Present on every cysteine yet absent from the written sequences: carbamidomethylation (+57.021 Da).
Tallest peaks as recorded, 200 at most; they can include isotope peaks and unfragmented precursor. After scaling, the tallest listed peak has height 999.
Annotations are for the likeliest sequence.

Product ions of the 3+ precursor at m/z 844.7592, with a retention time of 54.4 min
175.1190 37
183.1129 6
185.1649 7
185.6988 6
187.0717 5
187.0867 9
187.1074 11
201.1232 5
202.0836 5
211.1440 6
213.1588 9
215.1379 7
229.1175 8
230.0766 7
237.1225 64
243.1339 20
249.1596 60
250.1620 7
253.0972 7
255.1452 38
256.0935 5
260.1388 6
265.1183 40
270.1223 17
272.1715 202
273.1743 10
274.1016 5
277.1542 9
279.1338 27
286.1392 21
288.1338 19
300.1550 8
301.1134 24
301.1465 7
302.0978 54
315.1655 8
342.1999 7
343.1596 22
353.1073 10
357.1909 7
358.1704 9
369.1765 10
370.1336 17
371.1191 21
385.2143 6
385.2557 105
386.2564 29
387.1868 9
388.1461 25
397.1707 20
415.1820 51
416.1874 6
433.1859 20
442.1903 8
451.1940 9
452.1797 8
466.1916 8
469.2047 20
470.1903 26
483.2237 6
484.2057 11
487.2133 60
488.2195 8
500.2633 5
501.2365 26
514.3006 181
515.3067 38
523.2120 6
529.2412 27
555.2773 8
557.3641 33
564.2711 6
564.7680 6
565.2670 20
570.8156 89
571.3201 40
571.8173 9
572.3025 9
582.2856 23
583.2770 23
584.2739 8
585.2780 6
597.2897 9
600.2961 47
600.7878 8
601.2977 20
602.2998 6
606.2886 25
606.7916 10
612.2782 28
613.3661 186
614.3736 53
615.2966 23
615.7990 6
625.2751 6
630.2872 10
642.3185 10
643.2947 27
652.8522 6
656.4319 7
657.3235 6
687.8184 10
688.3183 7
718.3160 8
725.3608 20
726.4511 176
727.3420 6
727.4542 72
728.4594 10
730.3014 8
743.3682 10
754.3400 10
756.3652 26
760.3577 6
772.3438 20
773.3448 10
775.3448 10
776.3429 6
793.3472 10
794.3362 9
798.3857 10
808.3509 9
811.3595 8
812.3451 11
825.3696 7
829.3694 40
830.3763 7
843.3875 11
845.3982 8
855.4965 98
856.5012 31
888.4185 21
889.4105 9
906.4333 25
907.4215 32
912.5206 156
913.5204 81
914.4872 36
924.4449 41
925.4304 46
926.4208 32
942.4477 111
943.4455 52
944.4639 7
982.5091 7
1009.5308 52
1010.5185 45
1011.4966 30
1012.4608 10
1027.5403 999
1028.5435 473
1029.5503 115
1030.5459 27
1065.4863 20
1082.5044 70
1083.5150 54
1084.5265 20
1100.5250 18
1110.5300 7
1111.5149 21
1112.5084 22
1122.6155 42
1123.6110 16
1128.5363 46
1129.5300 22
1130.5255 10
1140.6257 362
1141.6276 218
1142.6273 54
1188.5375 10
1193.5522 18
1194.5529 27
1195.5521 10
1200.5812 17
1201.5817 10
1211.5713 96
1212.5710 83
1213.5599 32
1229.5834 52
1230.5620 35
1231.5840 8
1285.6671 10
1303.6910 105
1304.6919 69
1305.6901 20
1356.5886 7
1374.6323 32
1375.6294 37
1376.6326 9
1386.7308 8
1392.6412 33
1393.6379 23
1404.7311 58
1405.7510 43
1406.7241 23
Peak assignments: 175.1190 -> y1, 272.1715 -> y2, 385.2557 -> y3, 514.3006 -> y4, 613.3661 -> y5, 726.4511 -> y6, 855.4965 -> y7, 912.5206 -> y8, 1027.5403 -> y9, 1140.6257 -> y10, 570.8156 -> y10++, 1303.6910 -> y11, 1404.7311 -> y12, 187.1074 -> b2, 301.1465 -> b3, 358.1704 -> b4, 487.2133 -> b5, 600.2961 -> b6, 657.3235 -> b7, 772.3438 -> b8, 829.3694 -> b9, 942.4477 -> b10, 1128.5363 -> b11, 1229.5834 -> b12, 1392.6412 -> b13, 255.1452 -> y2-NH3, 1009.5308 -> y9-H2O, 1010.5185 -> y9-NH3, 1122.6155 -> y10-H2O, 1285.6671 -> y11-H2O, 1386.7308 -> y12-H2O, 469.2047 -> b5-H2O, 470.1903 -> b5-NH3, 582.2856 -> b6-H2O, 583.2770 -> b6-NH3, 754.3400 -> b8-H2O, 811.3595 -> b9-H2O, 812.3451 -> b9-NH3, 924.4449 -> b10-H2O, 925.4304 -> b10-NH3, 1110.5300 -> b11-H2O, 1111.5149 -> b11-NH3, 1211.5713 -> b12-H2O, 1374.6323 -> b13-H2O, 1375.6294 -> b13-NH3, 572.3025 -> a6, 1201.5817 -> a12, 185.1649 -> LV-CO internal, 187.0717 -> GE internal, 201.1232 -> IN[Deamidated]-CO internal, 202.0836 -> SN internal, 211.1440 -> IP internal, 213.1588 -> LV internal, 215.1379 -> EI-CO internal, 229.1175 -> IN[Deamidated] internal, 230.0766 -> GDG internal, 237.1225 -> TY-CO internal, 243.1339 -> EI internal, 249.1596 -> YI-CO internal, 260.1388 -> WT-CO internal, 265.1183 -> TY internal, 270.1223 -> WT-H2O internal, 277.1542 -> YI internal, 286.1392 -> IGD internal, 288.1338 -> WT internal, 300.1550 -> GEI internal, 301.1134 -> NGE internal, 302.0978 -> N[Deamidated]GE internal, 342.1999 -> ELV internal, 343.1596 -> IGDG internal, 357.1909 -> GLW internal, 388.1461 -> SNGE internal, 415.1820 -> EIGD internal, 433.1859 -> WTY-H2O internal, 451.1940 -> WTY internal, 250.1620 -> YI-CO internal M+1, 273.1743 -> y2 M+1, 386.2564 -> y3 M+1, 416.1874 -> EIGD internal M+1, 488.2195 -> b5 M+1, 515.3067 -> y4 M+1, 571.3201 -> y10++ M+1, 571.8173 -> y10++ M+2, 601.2977 -> b6 M+1, 602.2998 -> b6 M+2, 614.3736 -> y5 M+1, 727.4542 -> y6 M+1, 728.4594 -> y6 M+2, 773.3448 -> b8 M+1, 830.3763 -> b9 M+1, 856.5012 -> y7 M+1, 913.5204 -> y8 M+1, 943.4455 -> b10 M+1, 1028.5435 -> y9 M+1, 1029.5503 -> y9 M+2, 1030.5459 -> y9 M+3, 1112.5084 -> b11-NH3 M+1, 1123.6110 -> y10-H2O M+1, 1129.5300 -> b11 M+1, 1130.5255 -> b11 M+2, 1141.6276 -> y10 M+1, 1142.6273 -> y10 M+2, 1212.5710 -> b12-H2O M+1, 1304.6919 -> y11 M+1, 1305.6901 -> y11 M+2, 1376.6326 -> b13-NH3 M+1, 1393.6379 -> b13 M+1
Peptide: VSNGEIGDGLWTYIN[Deamidated]GELVEIPR
ID confidence: secure, 99%
Precursor error: +0.5 ppm; Matched intensity: 82%; Backbone bonds with an ion: 21 of 22; Organism: Nezara viridula; Stretches of unproven order: V1-S2

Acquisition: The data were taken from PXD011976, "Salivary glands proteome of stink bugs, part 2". Sample from Nezara viridula. Experimental condition: material: salivary glands; sex and stage: mature female; extract: soluble protein extract, trypsin digest. Digestion of the proteins employed trypsin. Spectra were acquired on Q Exactive Plus.